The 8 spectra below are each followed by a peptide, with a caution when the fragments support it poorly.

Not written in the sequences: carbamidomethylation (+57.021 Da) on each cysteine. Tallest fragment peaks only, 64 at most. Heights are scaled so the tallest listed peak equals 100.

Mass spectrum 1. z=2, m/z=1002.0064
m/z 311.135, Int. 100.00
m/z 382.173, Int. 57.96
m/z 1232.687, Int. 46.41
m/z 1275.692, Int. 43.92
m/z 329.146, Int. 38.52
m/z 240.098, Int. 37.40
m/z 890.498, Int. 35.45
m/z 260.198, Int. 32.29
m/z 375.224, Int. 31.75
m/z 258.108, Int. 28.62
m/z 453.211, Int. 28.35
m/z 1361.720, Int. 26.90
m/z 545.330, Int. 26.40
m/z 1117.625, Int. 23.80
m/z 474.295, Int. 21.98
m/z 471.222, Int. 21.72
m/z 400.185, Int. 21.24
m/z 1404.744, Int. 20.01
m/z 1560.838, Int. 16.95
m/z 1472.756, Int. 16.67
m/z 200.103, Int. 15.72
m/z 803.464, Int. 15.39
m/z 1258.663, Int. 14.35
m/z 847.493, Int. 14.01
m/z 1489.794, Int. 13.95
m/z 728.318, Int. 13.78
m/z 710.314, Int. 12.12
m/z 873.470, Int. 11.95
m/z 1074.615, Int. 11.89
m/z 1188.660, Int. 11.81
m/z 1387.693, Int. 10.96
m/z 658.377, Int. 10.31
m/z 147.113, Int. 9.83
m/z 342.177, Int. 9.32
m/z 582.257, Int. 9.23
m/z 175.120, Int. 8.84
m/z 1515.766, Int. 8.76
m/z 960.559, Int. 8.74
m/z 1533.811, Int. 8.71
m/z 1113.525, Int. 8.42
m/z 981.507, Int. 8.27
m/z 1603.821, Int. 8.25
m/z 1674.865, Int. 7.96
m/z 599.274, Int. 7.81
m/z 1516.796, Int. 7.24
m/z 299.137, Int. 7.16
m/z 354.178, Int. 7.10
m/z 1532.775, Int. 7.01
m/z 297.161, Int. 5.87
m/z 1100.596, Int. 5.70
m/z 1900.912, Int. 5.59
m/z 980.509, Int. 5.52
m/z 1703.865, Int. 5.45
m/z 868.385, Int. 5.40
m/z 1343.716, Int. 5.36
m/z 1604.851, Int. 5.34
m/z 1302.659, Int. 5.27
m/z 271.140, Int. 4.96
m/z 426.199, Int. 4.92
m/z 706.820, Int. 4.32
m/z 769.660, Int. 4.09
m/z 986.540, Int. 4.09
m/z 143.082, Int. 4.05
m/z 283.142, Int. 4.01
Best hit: EQAAAQESANLSSK[+43.0058]AVDIK
Assignment confidence: highly likely
Error: +0.8 ppm; Neutral mass: 2001.998 Da
Assigned peaks: 143.082 int(AA) | 147.113 y1 | 200.103 int(QA) | 240.098 b2-18 | 258.108 b2 | 260.198 y2 | 271.140 int(QAA) | 311.135 b3-18 | 329.146 b3 | 342.177 int(QAAA) | 375.224 y3 | 382.173 b4-18 | 400.185 b4 | 453.211 b5-18 | 471.222 b5 | 474.295 y4 | 545.330 y5 | 582.257 b6-17 | 599.274 b6 | 710.314 b7-18 | 728.318 b7 | 803.464 y7 | 868.385 b9-18 | 873.470 y17(2+) | 890.498 y8 | 986.540 y9-17 | 1100.596 y10-17 | 1113.525 b11 | 1117.625 y10 | 1188.660 y11 | 1258.663 y12-17 | 1275.692 y12 | 1387.693 y13-17 | 1404.744 y13 | 1515.766 y14-17 | 1532.775 y14 | 1603.821 y15 | 1674.865 y16

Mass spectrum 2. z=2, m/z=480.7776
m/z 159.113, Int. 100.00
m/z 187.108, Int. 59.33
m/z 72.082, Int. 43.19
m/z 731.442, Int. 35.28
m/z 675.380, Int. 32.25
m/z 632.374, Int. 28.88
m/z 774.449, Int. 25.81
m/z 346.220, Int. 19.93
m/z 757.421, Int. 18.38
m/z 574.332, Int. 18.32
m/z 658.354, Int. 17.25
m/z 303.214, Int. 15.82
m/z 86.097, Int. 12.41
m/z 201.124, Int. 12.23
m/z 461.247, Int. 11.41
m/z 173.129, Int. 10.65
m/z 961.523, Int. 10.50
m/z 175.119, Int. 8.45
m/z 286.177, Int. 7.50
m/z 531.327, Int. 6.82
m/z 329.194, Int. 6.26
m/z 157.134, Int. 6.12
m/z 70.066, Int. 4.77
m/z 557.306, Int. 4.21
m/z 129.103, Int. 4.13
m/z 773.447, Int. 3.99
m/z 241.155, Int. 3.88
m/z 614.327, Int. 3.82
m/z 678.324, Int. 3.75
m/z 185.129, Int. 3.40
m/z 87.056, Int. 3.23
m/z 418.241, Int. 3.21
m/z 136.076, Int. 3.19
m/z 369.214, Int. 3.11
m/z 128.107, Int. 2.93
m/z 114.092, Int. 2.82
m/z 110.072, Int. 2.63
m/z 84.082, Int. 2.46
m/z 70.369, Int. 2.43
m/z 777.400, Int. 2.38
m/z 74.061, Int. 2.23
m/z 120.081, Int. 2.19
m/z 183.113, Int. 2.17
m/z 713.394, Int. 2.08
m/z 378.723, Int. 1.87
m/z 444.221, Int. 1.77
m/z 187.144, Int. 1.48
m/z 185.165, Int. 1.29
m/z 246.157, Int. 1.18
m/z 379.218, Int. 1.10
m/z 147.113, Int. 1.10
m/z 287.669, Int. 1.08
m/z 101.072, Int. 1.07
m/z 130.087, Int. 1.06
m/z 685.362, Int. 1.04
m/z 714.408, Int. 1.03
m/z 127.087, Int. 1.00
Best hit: SVVTLDK[+43.0058]R
Assignment confidence: highly likely
Error: +0.7 ppm; Neutral mass: 959.541 Da
Assigned peaks: 72.082 imm(V) | 74.061 imm(T) | 86.097 imm(L/I) | 159.113 a2 | 173.129 int(VT-28) | 175.119 y1 | 183.113 int(VT-18) | 187.108 b2 | 201.124 int(VT) | 286.177 b3 | 287.669 y4(2+) | 329.194 y2-17 | 346.220 y2 | 369.214 b4-18 | 378.723 y6-18(2+) | 379.218 y6-17(2+) | 444.221 y3-17 | 461.247 y3 | 557.306 y4-17 | 574.332 y4 | 658.354 y5-17 | 675.380 y5 | 757.421 y6-17 | 774.449 y6

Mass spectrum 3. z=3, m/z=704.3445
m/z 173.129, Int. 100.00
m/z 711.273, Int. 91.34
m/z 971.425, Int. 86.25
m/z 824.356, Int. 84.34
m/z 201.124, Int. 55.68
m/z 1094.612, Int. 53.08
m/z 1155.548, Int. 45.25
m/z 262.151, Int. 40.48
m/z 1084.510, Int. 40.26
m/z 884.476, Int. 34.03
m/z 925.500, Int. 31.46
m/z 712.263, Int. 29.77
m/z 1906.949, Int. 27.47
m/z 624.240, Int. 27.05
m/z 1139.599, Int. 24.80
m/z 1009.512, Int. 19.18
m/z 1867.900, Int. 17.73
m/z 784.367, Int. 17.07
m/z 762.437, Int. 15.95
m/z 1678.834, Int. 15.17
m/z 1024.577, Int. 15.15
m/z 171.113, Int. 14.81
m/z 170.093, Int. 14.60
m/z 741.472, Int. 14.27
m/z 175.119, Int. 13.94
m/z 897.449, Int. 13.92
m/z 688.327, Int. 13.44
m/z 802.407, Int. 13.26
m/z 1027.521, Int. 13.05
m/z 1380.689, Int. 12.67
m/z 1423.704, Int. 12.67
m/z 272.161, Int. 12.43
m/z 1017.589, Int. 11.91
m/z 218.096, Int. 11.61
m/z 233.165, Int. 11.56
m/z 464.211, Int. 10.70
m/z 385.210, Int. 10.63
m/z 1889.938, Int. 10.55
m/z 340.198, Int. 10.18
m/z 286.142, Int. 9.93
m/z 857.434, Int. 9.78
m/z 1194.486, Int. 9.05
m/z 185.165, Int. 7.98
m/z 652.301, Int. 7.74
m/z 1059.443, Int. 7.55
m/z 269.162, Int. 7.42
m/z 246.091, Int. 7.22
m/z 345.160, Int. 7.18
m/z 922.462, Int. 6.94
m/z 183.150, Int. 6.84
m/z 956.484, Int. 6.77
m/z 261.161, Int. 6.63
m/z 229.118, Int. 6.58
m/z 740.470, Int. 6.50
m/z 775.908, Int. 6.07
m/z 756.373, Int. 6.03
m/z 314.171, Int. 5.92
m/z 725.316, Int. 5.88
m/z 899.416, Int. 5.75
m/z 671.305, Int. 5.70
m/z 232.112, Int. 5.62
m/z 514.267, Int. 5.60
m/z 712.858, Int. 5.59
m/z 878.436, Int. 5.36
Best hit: SLASSQNPK[+43.0058]ALFISCSDSR
Assignment confidence: highly likely
Error: +0.2 ppm; Neutral mass: 2110.012 Da
Assigned peaks: 173.129 a2 | 175.119 y1 | 201.124 b2 | 233.165 int(LF-28) | 261.161 int(LF) | 262.151 y2 | 269.162 int(PK[+43.0058]) | 272.161 b3 | 340.198 int(PK[+43.0058]A) | 464.211 y4 | 514.267 b10(2+) | 624.240 y5 | 671.305 b7-17 | 688.327 b7 | 711.273 y6 | 824.356 y7 | 956.484 b9 | 971.425 y8 | 1009.512 b10-18 | 1027.521 b10 | 1084.510 y9 | 1155.548 y10 | 1423.704 y12

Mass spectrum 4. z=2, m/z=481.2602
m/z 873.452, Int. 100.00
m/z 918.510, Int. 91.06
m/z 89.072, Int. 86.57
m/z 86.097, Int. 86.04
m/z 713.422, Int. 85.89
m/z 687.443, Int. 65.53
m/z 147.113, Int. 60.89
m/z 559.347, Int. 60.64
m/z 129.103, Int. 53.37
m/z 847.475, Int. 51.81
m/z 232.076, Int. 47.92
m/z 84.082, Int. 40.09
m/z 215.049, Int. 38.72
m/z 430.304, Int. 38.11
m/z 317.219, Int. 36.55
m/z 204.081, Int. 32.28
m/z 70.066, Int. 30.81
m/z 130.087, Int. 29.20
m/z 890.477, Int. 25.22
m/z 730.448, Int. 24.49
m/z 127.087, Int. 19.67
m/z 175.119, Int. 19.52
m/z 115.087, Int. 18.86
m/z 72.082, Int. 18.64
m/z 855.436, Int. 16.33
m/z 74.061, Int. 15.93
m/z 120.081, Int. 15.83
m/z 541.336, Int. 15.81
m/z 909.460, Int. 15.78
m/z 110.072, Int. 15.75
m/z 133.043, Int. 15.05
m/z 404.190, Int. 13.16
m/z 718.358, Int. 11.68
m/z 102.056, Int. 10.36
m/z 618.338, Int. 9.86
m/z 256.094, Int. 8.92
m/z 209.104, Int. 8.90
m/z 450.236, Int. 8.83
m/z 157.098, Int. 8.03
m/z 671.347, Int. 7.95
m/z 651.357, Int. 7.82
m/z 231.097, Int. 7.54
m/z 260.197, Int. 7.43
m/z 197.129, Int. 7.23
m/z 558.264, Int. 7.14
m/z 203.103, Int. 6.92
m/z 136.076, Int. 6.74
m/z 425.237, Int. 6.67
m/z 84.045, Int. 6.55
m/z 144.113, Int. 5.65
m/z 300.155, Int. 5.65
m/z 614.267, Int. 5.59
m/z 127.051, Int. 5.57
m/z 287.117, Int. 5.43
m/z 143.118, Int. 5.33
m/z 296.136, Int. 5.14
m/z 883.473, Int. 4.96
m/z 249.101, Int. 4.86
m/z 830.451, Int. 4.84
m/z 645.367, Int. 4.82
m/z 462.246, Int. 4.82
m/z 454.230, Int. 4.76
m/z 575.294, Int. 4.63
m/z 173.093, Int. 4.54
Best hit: ACK[+43.0058]ELGIK
Assignment confidence: highly likely
Error: -0.4 ppm; Neutral mass: 960.506 Da
Assigned peaks: 84.045 imm(E-18) | 84.082 imm(K-17) | 86.097 imm(L/I) | 102.056 imm(E) | 129.103 y1-18 | 130.087 y1-17 | 133.043 imm(C(cam)) | 147.113 y1 | 204.081 a2 | 232.076 b2 | 260.197 y2 | 300.155 int(ELG) | 317.219 y3 | 430.304 y4 | 541.336 y5-18 | 559.347 y5 | 713.422 y6-17 | 730.448 y6 | 873.452 y7-17 | 890.477 y7

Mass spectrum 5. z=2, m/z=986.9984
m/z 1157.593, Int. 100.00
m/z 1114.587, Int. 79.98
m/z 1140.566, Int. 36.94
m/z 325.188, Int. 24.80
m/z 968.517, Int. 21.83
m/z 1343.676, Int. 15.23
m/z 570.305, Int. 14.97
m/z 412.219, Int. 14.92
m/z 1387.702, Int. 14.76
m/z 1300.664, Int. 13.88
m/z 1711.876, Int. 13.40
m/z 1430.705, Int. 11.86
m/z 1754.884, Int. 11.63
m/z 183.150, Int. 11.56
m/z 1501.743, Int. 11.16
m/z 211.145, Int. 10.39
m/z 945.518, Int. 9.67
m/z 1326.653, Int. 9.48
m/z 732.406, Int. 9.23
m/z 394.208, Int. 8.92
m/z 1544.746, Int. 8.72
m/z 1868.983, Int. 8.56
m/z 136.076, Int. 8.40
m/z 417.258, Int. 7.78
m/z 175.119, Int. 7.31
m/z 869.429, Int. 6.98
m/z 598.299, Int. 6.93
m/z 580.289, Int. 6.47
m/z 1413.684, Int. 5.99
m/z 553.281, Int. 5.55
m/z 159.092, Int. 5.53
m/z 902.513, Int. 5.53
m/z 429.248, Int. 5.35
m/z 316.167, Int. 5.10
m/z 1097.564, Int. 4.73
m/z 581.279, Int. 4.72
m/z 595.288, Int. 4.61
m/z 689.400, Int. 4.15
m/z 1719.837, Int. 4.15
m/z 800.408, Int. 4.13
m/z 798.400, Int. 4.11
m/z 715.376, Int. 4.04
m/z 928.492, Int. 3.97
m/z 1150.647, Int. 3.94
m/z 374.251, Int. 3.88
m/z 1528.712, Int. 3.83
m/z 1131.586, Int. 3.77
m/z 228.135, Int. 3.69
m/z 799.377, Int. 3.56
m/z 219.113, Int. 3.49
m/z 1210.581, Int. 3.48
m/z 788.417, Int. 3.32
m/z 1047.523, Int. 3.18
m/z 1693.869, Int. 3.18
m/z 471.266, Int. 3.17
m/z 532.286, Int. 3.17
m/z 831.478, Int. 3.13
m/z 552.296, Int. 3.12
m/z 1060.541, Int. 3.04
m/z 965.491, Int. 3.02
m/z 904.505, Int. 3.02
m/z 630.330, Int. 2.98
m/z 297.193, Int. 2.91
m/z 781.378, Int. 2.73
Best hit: FAPLNSWPDNVSLDK[+43.0058]AR
Assignment confidence: highly likely
Error: +1.0 ppm; Neutral mass: 1971.982 Da
Assigned peaks: 159.092 imm(W) | 175.119 y1 | 183.150 int(PL-28) | 211.145 int(PL) | 219.113 b2 | 228.135 int(LN) | 316.167 b3 | 325.188 int(PLN) | 412.219 int(PLNS) | 417.258 y3 | 429.248 b4 | 532.286 y4 | 598.299 int(PLNSW) | 630.330 b6 | 715.376 y6-17 | 732.406 y6 | 798.400 b7-18 | 799.377 b7-17 | 831.478 y7 | 869.429 y15-17(2+) | 928.492 y8-17 | 945.518 y8 | 1060.541 y9 | 1140.566 y10-17 | 1157.593 y10 | 1326.653 y11-17 | 1343.676 y11 | 1413.684 y12-17 | 1430.705 y12 | 1544.746 y13 | 1754.884 y15

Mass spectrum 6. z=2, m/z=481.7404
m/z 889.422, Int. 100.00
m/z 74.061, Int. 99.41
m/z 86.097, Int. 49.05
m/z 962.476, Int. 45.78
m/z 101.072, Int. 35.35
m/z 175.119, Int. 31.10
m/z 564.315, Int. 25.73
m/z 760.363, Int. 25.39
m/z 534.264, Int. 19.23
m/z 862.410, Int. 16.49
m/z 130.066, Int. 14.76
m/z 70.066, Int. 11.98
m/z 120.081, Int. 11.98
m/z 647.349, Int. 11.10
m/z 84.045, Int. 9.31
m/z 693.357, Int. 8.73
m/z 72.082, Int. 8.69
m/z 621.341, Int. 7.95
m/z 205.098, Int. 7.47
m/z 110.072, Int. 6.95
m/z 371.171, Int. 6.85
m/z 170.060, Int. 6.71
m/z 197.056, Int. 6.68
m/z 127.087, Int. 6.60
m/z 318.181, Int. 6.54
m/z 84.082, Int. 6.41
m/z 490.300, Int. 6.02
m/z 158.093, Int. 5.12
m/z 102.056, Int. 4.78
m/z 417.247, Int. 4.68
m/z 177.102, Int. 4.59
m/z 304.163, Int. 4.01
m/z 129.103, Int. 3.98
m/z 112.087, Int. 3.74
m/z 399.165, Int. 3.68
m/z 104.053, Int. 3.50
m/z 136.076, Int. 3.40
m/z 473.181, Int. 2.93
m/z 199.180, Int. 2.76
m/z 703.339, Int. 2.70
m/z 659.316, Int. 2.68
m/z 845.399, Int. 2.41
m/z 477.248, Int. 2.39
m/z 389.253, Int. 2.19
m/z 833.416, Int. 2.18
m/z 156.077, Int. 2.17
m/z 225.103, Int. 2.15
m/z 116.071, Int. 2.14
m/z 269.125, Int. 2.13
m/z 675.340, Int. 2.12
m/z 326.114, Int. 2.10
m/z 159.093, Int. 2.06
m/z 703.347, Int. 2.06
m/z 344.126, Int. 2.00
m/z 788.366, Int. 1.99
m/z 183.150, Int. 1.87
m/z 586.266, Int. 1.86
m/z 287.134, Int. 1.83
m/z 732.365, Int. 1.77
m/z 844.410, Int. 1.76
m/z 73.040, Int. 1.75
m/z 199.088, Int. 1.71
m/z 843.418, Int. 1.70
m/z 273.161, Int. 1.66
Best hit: TCRQLER
Assignment confidence: about even
Neutral mass: 961.466 Da
Assigned peaks: 74.061 a1 | 84.045 imm(E-18) | 86.097 imm(L/I) | 101.072 imm(Q) | 102.056 imm(E) | 112.087 imm(R-17) | 158.093 y1-17 | 175.119 y1 | 273.161 y4(2+) | 287.134 y2-17 | 304.163 y2 | 417.247 y3 | 659.316 b5 | 788.366 b6 | 843.418 y6-18 | 844.410 y6-17

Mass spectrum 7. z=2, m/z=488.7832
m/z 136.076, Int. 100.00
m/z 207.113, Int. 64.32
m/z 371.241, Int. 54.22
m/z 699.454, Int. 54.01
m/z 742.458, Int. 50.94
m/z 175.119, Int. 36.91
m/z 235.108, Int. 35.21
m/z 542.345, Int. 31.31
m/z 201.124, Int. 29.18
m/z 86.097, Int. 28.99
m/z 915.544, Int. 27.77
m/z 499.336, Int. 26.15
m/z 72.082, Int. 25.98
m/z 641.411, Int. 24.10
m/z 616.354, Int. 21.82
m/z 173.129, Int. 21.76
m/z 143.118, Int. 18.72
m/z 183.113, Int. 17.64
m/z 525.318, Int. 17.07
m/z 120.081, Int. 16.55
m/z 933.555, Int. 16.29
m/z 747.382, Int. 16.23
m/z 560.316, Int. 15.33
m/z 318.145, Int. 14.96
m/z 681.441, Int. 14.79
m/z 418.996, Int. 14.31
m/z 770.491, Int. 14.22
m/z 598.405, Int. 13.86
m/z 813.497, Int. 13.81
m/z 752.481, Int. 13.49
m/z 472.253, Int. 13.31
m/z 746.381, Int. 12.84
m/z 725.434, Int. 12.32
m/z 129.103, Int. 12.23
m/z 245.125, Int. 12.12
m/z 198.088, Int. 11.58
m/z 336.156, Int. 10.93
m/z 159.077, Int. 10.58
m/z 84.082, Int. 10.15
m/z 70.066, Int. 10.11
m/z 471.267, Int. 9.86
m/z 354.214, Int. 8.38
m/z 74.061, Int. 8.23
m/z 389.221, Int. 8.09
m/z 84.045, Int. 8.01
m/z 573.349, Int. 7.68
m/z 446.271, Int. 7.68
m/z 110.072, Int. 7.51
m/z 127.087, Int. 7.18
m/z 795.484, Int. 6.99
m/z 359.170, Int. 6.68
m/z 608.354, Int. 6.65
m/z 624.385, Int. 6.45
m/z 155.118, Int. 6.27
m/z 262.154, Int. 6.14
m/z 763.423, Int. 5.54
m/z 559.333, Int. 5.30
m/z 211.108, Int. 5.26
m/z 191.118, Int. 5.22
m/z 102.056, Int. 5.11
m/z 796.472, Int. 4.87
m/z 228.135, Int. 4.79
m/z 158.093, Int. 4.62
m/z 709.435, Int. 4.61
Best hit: YATVK[+43.0058]PVR
Assignment confidence: highly likely
Error: +1.7 ppm; Neutral mass: 975.552 Da
Assigned peaks: 70.066 imm(P) | 72.082 imm(V) | 74.061 imm(T) | 136.076 imm(Y) | 158.093 y1-17 | 173.129 int(TV-28) | 175.119 y1 | 183.113 int(TV-18) | 201.124 int(TV) | 207.113 a2 | 235.108 b2 | 318.145 b3-18 | 336.156 b3 | 354.214 y3-17 | 371.241 y3 | 525.318 y4-17 | 542.345 y4 | 624.385 y5-17 | 641.411 y5 | 725.434 y6-17 | 742.458 y6 | 795.484 y7-18 | 796.472 y7-17 | 813.497 y7

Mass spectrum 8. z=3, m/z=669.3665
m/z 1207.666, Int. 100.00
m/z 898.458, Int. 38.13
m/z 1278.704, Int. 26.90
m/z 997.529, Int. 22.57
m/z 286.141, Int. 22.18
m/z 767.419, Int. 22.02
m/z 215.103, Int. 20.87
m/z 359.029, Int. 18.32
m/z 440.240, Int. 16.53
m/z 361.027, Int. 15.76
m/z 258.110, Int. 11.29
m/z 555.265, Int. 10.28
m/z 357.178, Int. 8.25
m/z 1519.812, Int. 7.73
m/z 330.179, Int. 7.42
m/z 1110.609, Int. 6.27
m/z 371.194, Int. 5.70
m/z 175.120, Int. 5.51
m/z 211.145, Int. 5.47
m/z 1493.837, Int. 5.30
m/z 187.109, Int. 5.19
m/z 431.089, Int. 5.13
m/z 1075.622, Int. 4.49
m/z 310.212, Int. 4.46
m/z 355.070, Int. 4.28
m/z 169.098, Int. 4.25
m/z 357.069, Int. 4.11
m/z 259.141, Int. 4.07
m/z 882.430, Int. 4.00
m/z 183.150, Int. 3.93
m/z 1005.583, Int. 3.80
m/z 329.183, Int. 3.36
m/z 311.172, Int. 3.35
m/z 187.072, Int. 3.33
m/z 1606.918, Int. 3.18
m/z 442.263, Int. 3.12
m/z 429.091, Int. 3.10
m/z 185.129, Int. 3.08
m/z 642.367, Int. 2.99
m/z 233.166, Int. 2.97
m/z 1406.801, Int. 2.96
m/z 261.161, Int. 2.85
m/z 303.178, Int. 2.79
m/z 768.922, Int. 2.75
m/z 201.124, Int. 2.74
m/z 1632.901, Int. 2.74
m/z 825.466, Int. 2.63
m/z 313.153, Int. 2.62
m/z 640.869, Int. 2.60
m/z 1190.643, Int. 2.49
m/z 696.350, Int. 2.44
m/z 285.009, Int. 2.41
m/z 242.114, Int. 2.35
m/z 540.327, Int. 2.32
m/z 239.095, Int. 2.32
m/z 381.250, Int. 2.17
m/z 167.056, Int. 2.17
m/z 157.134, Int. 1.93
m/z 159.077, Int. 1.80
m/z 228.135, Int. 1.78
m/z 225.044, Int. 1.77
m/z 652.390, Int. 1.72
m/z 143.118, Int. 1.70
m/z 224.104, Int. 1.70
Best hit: no peptide assigned
Neutral mass: 2005.078 Da

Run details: Sample: Enterobacter cloacae. The proteins were cleaved with trypsin. The instrument in this experiment was Q Exactive Plus. The software merged each recognised isotope cluster into one peak at charge 1.